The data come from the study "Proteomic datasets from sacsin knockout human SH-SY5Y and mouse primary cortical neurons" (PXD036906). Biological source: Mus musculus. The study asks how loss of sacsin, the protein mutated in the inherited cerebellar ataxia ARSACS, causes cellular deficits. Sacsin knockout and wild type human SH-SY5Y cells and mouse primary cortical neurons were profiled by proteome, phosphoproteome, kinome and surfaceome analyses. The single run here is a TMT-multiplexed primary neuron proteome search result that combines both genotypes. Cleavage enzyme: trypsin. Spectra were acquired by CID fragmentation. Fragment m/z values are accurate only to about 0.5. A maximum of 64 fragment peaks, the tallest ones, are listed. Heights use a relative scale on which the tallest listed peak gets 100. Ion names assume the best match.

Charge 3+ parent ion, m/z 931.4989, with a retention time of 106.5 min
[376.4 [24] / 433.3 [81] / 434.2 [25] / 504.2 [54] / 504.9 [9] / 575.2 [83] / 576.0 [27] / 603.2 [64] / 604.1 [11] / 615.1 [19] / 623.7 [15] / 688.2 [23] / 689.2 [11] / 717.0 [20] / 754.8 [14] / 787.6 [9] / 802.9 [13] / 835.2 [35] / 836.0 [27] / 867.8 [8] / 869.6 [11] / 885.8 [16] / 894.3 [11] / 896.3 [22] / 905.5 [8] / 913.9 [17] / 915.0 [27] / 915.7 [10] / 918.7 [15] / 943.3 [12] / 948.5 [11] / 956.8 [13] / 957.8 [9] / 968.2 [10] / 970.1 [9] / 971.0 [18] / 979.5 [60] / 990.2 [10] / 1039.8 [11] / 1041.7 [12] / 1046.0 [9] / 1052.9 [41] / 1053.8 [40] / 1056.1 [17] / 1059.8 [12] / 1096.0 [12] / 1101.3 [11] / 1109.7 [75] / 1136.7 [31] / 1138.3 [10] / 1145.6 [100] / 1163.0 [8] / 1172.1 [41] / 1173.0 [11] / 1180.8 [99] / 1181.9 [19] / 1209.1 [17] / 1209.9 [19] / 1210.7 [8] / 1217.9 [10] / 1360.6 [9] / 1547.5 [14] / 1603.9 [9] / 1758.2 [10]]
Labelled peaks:
| m/z | ion |
|---|---|
| 376.4 | y1 |
| 433.3 | y2 |
| 434.2 | y2 13C |
| 504.2 | y3 |
| 575.2 | y4 |
| 576.0 | y4 13C |
| 603.2 | b3 |
| 604.1 | b3 13C |
| 623.7 | y11 2+ |
| 688.2 | y5 |
| 689.2 | y5 13C |
| 717.0 | b10 2+ |
| 754.8 | y13 2+ |
| 835.2 | y6 |
| 894.3 | b14 2+ |
| 913.9 | b15-H2O 2+ |
| 943.3 | b6 |
| 948.5 | y7 |
| 979.5 | b16 2+ |
| 1052.9 | b17 2+ |
| 1096.0 | y19 2+ |
| 1109.7 | b18 2+ |
| 1180.8 | b20 2+ |
| 1217.9 | y21 2+ |
| 1360.6 | y12 |
Rank 1: [TMT6plex]-EPFPGWIDNFNGPSGLFIAAGK[TMT6plex] (99%)
PTMs: a TMT 6/10/11-plex tag on the N-terminus and a TMT 6/10/11-plex tag on K22
Calculated monoisotopic mass: 2791.4739 Da
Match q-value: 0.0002